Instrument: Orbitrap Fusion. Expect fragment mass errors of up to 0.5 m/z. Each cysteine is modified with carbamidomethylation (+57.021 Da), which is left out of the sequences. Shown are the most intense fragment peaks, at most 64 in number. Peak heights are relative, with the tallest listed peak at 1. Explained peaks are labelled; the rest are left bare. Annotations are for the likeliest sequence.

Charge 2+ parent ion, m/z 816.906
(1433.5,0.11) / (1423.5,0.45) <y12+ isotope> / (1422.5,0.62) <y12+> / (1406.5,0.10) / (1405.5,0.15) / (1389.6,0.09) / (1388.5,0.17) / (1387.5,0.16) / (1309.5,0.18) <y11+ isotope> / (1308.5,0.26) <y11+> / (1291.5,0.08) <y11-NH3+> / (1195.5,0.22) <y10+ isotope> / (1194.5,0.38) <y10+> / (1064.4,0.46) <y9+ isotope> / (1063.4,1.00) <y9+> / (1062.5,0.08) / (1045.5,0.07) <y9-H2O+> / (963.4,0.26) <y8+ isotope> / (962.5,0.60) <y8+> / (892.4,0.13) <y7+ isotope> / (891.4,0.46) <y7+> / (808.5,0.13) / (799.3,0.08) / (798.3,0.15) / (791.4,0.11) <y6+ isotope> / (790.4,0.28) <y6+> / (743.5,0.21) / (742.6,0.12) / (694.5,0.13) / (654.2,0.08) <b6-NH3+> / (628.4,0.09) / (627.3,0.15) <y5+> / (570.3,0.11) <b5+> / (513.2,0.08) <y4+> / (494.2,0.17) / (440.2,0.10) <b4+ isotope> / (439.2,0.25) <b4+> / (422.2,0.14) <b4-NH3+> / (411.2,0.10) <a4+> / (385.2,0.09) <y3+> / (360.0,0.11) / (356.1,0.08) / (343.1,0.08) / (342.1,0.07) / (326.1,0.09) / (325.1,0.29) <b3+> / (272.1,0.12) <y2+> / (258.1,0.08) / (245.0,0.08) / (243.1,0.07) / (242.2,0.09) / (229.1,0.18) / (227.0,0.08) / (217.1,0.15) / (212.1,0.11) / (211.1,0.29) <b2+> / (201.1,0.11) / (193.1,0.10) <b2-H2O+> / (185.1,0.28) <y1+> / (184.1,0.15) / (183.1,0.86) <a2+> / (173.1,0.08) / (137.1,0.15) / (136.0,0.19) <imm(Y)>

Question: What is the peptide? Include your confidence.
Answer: PINNMTATYNQLSR(+10) (near certain)

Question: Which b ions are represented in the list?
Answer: b2, b3, b4 and b5.

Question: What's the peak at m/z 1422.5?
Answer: That peak, m/z 1422.5, is y12+: the last 12 residues (NNMTATYNQLSR), charge 1+.

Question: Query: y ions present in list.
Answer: y1, y2, y3, y4, y5, y6, y7, y8, y9, y10, y11 and y12.